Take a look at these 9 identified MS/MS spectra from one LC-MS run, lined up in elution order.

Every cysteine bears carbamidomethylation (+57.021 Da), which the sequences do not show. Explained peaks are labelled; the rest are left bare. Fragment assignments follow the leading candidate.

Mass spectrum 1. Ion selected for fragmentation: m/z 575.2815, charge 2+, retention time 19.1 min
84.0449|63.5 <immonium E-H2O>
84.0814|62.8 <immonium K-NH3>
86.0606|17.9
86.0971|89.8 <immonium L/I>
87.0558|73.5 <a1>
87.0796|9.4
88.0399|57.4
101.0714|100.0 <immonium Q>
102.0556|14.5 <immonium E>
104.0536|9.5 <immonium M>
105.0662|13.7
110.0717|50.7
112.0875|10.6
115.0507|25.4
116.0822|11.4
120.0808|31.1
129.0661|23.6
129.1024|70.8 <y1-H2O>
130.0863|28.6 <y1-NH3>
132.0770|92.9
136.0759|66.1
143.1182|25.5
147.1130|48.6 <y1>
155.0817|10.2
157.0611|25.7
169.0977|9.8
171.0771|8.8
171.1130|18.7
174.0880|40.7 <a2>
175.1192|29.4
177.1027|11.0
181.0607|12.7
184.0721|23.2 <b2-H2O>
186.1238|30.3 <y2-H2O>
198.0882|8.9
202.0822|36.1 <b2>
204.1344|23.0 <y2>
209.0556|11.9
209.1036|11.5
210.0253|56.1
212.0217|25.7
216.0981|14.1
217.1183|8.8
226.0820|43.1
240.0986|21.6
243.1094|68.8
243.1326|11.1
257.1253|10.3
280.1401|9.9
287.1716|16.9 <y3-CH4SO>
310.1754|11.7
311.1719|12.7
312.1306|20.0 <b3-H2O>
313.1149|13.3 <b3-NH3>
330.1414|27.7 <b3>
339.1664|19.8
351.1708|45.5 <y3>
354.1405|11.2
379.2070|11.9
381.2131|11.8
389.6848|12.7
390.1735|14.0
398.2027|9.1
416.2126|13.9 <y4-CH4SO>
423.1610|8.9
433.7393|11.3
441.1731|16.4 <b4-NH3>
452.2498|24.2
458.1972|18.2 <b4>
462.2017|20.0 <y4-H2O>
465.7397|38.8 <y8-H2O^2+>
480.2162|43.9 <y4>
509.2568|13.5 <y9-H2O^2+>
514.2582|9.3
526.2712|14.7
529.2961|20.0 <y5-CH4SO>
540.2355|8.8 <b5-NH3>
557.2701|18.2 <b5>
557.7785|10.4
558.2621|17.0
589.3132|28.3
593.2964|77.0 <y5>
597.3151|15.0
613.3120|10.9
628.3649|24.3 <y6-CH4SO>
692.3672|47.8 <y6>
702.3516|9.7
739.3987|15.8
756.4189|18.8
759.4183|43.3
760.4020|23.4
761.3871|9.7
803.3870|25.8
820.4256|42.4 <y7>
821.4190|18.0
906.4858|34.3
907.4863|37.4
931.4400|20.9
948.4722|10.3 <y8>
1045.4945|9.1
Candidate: NSQQVLEM[Oxidation]GK
How sure: near certain
Runners-up: n/a
Backbone bonds with an ion: 8 of 9

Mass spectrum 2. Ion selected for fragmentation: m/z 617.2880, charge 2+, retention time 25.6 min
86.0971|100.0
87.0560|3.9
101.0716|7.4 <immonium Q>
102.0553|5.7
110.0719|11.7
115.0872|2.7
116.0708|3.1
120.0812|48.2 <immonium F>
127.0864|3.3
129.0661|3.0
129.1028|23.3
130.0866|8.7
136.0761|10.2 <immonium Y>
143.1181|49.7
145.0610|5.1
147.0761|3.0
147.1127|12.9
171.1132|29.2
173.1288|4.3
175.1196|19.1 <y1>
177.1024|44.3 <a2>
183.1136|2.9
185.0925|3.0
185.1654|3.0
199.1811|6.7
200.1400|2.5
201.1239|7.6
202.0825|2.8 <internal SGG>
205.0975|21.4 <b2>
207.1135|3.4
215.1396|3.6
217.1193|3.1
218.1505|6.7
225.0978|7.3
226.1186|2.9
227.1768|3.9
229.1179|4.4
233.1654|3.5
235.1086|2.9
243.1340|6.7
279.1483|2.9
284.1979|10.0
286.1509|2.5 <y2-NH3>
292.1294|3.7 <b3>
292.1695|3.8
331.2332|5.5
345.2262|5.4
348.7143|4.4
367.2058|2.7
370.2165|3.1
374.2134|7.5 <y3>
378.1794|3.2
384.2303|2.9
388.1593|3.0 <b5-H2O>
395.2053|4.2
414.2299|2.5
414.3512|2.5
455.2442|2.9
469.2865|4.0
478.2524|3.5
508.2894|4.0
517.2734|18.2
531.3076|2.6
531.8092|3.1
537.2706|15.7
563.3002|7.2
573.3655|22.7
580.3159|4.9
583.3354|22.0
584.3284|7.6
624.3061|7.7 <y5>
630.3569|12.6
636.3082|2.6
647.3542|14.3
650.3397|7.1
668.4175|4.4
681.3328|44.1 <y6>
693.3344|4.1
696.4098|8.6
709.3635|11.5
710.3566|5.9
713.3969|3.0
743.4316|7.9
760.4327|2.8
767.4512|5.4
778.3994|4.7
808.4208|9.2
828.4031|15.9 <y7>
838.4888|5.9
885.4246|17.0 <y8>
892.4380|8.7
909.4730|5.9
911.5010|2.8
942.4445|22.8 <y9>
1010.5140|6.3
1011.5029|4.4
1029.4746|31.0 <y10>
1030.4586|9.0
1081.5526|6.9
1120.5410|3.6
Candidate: GFSGGFGSYAQR
How sure: near certain
Runners-up: n/a
Backbone bonds with an ion: 8 of 11

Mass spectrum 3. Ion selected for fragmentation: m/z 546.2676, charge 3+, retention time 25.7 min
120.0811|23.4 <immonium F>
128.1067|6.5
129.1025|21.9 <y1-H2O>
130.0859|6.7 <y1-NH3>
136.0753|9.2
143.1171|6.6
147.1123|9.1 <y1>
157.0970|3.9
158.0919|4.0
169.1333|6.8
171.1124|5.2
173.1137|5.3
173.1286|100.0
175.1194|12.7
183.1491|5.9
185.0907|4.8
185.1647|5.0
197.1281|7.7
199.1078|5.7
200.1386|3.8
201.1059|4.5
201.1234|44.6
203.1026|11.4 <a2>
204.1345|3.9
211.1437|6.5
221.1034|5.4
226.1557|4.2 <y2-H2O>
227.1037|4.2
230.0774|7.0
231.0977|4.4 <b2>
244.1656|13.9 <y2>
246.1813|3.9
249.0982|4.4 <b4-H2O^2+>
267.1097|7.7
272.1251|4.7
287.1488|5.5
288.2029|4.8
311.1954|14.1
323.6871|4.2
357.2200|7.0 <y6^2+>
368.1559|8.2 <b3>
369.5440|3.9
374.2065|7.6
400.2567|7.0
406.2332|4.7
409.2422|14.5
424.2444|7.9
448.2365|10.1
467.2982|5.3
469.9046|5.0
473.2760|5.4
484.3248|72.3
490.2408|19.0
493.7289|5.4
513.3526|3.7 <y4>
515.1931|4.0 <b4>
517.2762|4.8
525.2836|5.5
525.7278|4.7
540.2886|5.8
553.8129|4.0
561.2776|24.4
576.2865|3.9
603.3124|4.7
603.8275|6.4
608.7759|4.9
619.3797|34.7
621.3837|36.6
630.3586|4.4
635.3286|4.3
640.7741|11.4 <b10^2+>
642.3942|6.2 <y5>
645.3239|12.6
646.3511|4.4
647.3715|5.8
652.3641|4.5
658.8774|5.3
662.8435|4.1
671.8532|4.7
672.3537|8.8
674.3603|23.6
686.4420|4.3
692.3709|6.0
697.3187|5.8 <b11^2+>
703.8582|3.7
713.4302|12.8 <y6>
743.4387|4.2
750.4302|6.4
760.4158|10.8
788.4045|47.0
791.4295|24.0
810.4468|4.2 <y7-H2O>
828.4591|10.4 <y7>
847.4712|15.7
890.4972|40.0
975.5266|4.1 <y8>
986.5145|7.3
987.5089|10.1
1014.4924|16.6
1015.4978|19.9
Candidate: TEHM[Oxidation]FFDAERIPK
How sure: very likely
Runners-up: n/a
Backbone bonds with an ion: 11 of 12

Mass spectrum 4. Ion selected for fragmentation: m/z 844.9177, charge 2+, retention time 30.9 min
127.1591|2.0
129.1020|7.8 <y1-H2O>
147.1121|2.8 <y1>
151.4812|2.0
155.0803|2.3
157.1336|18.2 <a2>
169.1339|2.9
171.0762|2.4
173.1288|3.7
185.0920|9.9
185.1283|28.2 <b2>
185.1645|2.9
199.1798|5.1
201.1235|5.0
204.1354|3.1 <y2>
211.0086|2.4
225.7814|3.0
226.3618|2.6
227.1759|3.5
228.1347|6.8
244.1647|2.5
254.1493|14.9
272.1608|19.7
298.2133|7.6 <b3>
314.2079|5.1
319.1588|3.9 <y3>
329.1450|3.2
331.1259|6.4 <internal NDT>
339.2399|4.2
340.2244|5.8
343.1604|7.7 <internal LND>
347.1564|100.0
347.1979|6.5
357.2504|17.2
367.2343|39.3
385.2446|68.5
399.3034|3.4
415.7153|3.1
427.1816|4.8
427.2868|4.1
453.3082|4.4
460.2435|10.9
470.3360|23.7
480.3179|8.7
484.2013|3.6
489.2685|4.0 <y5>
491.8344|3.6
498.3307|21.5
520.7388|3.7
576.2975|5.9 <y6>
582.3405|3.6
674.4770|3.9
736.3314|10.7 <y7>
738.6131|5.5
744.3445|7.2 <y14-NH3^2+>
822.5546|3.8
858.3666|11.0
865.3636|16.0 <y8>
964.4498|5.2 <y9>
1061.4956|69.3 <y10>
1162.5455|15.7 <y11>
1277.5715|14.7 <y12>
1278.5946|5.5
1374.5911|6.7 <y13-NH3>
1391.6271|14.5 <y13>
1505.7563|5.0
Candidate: AILNDTPVECSGLDGK
How sure: near certain
Runners-up: n/a
Backbone bonds with an ion: 13 of 15

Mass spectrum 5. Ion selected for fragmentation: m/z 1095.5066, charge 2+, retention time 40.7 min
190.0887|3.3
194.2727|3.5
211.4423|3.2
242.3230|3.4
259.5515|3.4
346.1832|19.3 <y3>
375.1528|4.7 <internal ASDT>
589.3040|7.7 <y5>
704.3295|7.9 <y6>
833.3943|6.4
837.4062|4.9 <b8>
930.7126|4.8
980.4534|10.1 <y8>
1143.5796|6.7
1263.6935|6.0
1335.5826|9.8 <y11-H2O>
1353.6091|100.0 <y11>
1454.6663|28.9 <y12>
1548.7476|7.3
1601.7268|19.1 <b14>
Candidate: IASDTTFTPFEFEDKDGNR
How sure: very likely
Runners-up: n/a
Backbone bonds with an ion: 6 of 18

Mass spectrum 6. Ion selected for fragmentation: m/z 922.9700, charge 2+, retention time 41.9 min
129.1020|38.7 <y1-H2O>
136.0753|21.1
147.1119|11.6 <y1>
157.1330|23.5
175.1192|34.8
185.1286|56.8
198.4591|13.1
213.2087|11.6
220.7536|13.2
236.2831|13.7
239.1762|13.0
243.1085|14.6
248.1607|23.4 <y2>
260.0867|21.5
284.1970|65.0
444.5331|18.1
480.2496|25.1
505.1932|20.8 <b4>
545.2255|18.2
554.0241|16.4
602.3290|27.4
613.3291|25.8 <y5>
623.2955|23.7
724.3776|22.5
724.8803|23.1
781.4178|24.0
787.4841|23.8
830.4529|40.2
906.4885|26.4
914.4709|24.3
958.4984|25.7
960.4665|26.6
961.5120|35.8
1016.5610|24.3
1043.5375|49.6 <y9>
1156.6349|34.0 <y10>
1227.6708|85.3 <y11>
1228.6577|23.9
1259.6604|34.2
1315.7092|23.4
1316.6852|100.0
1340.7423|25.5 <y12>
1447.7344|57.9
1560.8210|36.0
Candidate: MMNQIAISTELHLDTK
How sure: very likely
Runners-up: n/a
Backbone bonds with an ion: 7 of 15

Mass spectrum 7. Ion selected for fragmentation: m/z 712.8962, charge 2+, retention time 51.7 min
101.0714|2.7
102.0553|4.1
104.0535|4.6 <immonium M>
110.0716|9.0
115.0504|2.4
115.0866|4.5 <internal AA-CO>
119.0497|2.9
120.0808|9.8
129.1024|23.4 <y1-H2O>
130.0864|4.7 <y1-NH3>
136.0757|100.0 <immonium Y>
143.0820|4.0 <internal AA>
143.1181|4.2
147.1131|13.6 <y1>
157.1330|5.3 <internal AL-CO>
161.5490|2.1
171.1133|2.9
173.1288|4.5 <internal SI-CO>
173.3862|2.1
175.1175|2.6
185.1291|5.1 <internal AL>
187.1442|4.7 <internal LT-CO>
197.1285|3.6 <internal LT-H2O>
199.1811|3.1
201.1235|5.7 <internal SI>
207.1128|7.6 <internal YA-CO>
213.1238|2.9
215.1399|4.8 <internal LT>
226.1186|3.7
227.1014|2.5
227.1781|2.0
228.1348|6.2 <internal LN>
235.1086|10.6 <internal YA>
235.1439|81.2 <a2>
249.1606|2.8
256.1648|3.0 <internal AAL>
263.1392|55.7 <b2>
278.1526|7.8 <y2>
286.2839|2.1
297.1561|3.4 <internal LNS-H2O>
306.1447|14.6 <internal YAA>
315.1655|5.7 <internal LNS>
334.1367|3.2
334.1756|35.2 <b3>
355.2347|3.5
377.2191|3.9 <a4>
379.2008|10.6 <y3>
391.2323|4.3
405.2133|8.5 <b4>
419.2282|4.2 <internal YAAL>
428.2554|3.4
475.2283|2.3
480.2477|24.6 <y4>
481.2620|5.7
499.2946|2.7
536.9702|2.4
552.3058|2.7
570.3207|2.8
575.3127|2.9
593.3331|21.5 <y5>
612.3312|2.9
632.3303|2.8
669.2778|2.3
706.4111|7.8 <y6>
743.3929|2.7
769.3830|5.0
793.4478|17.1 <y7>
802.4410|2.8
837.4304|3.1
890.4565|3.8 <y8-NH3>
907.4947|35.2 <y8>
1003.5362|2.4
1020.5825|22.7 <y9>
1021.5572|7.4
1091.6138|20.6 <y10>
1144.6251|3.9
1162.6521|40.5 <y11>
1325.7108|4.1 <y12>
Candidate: VYAALNSILTTMK
How sure: near certain
Runners-up: n/a
Backbone bonds with an ion: 12 of 12

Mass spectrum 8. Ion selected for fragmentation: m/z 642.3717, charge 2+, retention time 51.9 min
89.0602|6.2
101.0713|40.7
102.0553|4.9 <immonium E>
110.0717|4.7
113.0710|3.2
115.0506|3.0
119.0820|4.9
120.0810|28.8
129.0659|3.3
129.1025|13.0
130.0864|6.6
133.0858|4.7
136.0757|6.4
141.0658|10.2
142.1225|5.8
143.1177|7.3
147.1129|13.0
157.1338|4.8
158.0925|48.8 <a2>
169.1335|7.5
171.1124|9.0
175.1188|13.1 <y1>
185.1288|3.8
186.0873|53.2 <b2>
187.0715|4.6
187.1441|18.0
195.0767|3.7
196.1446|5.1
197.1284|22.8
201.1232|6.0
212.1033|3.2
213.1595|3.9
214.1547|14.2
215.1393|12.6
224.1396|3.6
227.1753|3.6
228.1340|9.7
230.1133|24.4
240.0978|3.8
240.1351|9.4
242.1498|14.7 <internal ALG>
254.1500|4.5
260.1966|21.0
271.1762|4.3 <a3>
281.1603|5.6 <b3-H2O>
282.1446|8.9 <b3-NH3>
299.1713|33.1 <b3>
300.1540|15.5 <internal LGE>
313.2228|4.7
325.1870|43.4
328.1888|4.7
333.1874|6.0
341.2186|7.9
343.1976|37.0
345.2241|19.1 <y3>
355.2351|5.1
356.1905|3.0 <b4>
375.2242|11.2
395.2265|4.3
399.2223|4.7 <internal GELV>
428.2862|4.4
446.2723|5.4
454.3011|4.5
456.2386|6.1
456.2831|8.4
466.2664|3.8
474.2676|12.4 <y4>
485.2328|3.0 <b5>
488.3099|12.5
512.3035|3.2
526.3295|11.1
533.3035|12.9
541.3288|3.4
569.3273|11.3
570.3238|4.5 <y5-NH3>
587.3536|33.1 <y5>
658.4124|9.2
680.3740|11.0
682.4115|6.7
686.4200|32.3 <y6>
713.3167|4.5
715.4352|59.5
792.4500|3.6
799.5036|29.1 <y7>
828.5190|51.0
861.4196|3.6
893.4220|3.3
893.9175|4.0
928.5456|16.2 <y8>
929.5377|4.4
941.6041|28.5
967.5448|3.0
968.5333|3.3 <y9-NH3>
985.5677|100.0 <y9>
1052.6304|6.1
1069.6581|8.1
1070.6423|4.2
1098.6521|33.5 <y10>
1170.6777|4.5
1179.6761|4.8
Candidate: NALGELVLEGIR
How sure: near certain
Runners-up: n/a
Backbone bonds with an ion: 9 of 11
Apparently also in the isolation window: ITQIIGAVLDIK [z=2] - 147.1129 is y1; 215.1393 is b2; 260.1966 is y2; 343.1976 is b3; 375.2242 is y3; 456.2831 is b4; 488.3099 is y4; 658.4124 is y6; 715.4352 is y7; 828.5190 is y8; 941.6041 is y9; 1069.6581 is y10

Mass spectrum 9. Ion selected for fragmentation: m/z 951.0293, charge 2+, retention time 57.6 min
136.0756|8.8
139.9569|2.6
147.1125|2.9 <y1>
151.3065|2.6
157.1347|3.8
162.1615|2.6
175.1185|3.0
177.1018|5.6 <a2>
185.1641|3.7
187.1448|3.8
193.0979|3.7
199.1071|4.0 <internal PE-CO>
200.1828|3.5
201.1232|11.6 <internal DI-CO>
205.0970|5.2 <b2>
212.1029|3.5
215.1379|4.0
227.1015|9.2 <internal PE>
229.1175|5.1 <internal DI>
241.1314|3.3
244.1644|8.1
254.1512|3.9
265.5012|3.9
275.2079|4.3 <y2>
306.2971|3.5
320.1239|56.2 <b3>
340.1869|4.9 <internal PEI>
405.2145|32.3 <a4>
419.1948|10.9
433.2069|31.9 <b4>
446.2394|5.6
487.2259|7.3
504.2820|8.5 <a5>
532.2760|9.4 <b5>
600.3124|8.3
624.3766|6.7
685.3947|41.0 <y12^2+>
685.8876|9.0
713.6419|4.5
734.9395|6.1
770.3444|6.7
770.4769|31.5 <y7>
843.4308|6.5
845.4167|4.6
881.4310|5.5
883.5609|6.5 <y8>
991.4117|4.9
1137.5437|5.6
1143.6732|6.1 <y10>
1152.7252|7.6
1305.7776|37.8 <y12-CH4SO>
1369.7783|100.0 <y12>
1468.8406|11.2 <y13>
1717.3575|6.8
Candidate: GFDIVPEIM[Oxidation]IPLVGEKK
How sure: near certain
Runners-up: n/a
Backbone bonds with an ion: 9 of 16

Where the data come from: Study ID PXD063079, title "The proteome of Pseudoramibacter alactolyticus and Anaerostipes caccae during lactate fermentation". Species in the dataset: Anaerostipes caccae and Pseudoramibacter alactolyticus. Experimental condition: material: cells; time: mid-exponential phase. Digest: trypsin. The instrument in this experiment was Q Exactive; ions were fragmented by HCD.